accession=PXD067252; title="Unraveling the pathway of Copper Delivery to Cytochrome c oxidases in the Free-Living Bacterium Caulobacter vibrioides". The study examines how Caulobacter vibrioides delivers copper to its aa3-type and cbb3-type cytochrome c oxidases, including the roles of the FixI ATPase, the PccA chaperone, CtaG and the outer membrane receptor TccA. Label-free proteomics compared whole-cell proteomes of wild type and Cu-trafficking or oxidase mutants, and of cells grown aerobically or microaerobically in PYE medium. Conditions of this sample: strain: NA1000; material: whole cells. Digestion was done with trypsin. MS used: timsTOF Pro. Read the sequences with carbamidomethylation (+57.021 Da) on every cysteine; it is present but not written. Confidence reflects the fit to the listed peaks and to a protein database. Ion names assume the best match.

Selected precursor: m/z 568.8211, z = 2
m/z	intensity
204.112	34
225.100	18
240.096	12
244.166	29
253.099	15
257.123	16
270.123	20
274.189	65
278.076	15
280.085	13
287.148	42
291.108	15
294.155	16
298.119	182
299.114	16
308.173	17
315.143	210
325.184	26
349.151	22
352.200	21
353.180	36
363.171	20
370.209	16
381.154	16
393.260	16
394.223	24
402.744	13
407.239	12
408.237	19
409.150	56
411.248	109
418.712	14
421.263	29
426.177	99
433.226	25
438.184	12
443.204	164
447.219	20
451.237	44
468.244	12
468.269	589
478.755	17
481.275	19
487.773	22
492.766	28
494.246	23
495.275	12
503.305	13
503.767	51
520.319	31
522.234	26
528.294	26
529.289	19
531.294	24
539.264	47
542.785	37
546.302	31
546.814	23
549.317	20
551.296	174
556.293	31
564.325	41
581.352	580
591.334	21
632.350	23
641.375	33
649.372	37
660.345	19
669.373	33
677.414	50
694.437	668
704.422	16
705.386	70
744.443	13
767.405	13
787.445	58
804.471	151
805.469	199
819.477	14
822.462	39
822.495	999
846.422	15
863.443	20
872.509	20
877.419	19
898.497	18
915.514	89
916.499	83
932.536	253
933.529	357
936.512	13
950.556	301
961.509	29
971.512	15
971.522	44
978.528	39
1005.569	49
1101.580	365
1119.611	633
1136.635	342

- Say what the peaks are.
  274.189 (y2+ +VR), 411.248 (y3+ +H), 468.269 (y4+ +G), 581.352 (y5+ +L), 694.437 (y6+ +L), 822.495 (y7+ +Q), 950.556 (y8+ +Q), 315.143 (b2+ +WQ), 443.204 (b3+ +Q), 556.293 (b4+ +L), 669.373 (b5+ +L), 394.223 (y3-NH3+), 451.237 (y4-NH3+), 564.325 (y5-NH3+), 677.414 (y6-NH3+), 805.469 (y7-NH3+), 933.529 (y8-NH3+), 298.119 (b2-NH3+), 426.177 (b3-NH3+), 539.264 (b4-NH3+), 846.422 (b7-NH3+), 287.148 (a2+), 528.294 (a4+), 641.375 (a5+), 1136.635 (precursor+), 257.123 (internal QQ), 294.155 (internal GHV), 308.173 (internal LGH), 370.209 (internal QQL), 407.239 (internal LGHV)

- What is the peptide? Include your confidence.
  1. WQQLLGHVR [high]

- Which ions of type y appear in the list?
  y2, y3, y4, y5, y6, y7 and y8.

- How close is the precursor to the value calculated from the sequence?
  The m/z should be 568.8198 in theory, so the error is +2.3 ppm.